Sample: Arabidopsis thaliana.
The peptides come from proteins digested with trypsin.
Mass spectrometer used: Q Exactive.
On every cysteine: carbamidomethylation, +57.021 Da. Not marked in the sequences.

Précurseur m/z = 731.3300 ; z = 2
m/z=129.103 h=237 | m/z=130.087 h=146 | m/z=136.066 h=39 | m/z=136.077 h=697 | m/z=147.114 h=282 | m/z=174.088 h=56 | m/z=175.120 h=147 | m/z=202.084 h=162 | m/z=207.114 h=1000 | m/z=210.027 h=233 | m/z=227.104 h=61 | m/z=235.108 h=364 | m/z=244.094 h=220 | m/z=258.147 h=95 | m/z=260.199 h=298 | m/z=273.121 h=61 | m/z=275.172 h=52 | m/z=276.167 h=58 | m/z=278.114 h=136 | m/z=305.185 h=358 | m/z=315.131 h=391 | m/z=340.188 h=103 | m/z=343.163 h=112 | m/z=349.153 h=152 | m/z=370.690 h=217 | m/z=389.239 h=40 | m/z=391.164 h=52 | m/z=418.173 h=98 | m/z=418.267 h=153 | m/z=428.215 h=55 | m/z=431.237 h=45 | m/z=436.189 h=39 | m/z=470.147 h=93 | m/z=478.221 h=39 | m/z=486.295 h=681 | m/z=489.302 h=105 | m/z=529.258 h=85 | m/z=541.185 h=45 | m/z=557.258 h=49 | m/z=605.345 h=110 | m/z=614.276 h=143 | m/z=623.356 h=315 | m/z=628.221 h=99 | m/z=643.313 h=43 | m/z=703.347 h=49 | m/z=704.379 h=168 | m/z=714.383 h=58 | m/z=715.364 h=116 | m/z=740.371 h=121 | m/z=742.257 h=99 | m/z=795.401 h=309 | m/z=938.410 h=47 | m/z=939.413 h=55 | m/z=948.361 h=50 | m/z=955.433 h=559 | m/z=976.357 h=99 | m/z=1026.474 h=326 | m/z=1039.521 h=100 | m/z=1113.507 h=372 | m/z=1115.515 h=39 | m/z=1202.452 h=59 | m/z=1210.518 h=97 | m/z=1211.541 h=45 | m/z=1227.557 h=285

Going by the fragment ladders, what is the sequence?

The neutral mass of the precursor (m/z 731.3300, 2+) is 1460.645 Da.

Reading from the C-terminal end, the y series starts at water plus a proton (19.018):
y1 147.114: +128.096 = K
y2 260.199: +113.085 = L/I
y3 389.239: +129.040 = E
y4 486.295: +97.056 = P
y5 623.356: +137.061 = H
y7 795.401: +172.045 = a gap that may be D + G (this step gives no order)
y8 955.433: +160.032 = C(+57.02)
y9 1026.474: +71.041 = A
y10 1113.507: +87.033 = S
y11 1227.557: +114.050 = N
From the last y ion up to MH+: 234.10 = a gap that may be A + Y, or F + S, or H + P (this step gives no order)

We read the b series from the N-terminus, starting from a proton (1.007):
b2 235.108: +234.101 = a gap that may be A + Y, or F + S, or H + P (this step gives no order)
b3 349.153: +114.045 = N
b4 436.189: +87.036 = S
b ion 976.357: +540.168 = an unread stretch
b ion 1202.452: +226.095 = a gap that may be E + P (this step gives no order)
From the final b ion to the full peptide (MH+, water subtracted): 241.19 = a gap that may be K + L/I (this step gives no order)

Partial sequence: {234.101}NSAC{172.045}HPELK. L stands for leucine or isoleucine, which have the same mass.

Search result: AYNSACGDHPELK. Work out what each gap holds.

234.101 Da is AY, whose residues add up to 234.100.
172.045 Da is GD, whose residues add up to 172.048.
Peptide mass: 1460.635 Da (calculated).

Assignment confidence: 99%
Interpreted peaks: 129.103 y1-H2O; 130.087 y1-NH3; 136.077 imm(Y); 147.114 y1; 174.088 internal NS-CO; 202.084 internal NS; 207.114 a2; 227.104 internal PE; 235.108 b2; 260.199 y2; 273.121 internal NSA; 278.114 internal YN; 340.188 internal PEL; 349.153 b3; 389.239 y3; 418.173 b4-H2O; 436.189 b4; 470.147 internal CGDH; 478.221 y8++; 486.295 y4; 557.258 y10++; 605.345 y5-H2O; 614.276 y11++; 623.356 y5; 795.401 y7; 938.410 y8-NH3; 939.413 y8-NH3 isotope; 955.433 y8; 976.357 b9; 1026.474 y9; 1113.507 y10; 1202.452 b11; 1210.518 y11-NH3; 1227.557 y11